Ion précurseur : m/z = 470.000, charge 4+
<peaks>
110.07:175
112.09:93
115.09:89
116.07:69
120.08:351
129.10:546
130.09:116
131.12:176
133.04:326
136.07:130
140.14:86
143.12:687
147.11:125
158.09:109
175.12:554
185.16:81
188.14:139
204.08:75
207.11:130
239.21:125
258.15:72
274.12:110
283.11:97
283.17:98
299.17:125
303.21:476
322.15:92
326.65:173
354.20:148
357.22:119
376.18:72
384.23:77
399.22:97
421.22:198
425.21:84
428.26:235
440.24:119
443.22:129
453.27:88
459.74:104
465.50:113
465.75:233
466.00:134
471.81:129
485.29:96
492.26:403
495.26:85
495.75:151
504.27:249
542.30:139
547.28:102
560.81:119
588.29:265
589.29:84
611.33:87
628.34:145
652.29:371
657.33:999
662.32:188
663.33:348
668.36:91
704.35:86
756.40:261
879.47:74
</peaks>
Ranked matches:
1. (cam)-LQSGVNTLQGFKEDKR 0.75
2. none of these 0.25
Assigned peaks: imm(R-NH3) (112.09); imm(F) (120.08); a(1) (143.12); y(1)-NH3 (158.09); y(1) (175.12); b(2) (299.17); y(2) (303.21); b(4)-H2O (425.21); y(7)^2 (440.24); b(4) (443.22); parent-H2O^4 (465.50); parent-NH3^4 (465.75); parent-NH3^4+i (466.00); y(8)-H2O^2 (495.26); y(8)-NH3^2 (495.75); y(8)^2 (504.27); y(4) (547.28); y(9)^2 (560.81); y(10)^2 (611.33); y(11)^2 (668.36); y(7) (879.47)

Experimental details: The sample was taken from Homo sapiens. Structural study of the recombinant 13-subunit human PBAF chromatin remodeling complex bound to an in vitro acetylated nucleosome in the ADP-BeF3 state. Cross-linking mass spectrometry of the PBAF-nucleosome complex supported cryo-EM model building; the three runs are repeat injections of one cross-linked sample. Sample conditions: strain: Expi293F; material: purified recombinant PBAF complex bound to acetylated nucleosome; treatment: DSS cross-linking with ADP-BeF3. Digest: trypsin. MS instrument: Q Exactive | fragmentation: HCD.